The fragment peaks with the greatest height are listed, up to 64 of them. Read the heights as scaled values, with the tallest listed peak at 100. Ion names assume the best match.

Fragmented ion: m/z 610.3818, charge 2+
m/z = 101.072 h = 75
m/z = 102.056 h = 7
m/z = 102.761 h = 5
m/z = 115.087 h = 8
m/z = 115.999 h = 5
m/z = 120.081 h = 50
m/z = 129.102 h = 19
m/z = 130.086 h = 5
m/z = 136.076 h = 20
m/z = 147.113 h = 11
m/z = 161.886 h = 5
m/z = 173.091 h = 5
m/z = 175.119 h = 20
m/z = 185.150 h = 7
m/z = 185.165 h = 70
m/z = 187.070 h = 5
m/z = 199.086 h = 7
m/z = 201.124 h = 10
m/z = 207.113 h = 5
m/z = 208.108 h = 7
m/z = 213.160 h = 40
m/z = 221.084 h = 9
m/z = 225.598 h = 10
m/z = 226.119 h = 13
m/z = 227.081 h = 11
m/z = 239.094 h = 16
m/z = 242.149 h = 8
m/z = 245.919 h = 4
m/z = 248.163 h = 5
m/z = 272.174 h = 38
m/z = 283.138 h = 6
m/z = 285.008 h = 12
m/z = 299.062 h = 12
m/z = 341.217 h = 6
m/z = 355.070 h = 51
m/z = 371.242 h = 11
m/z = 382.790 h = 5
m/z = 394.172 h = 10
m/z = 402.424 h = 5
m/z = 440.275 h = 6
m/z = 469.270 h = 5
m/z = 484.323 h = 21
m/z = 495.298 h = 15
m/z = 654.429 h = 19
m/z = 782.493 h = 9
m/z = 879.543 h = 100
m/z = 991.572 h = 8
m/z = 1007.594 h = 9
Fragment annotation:
  175.119 y1
  272.174 y2
  371.242 y3
  484.323 y4
  654.429 y6
  782.493 y7
  879.543 y8
  440.275 y8 2+
  1007.594 y9
  213.160 b2
  341.217 b3
  185.165 a2
  226.119 int. QP
  242.149 int. IQ
  283.138 int. PQG
  101.072 immonium Q
What it could be: {"VIQPQGLLVPR": "99%"}
Explained intensity: 56%; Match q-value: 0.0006; Measured neutral mass: 1218.749 Da; Residues whose order the peaks leave open: V1-I2, G6-L7

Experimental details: The protein sample was treated with trypsin for digestion. Which instrument and fragmentation? Q Exactive Plus and HCD.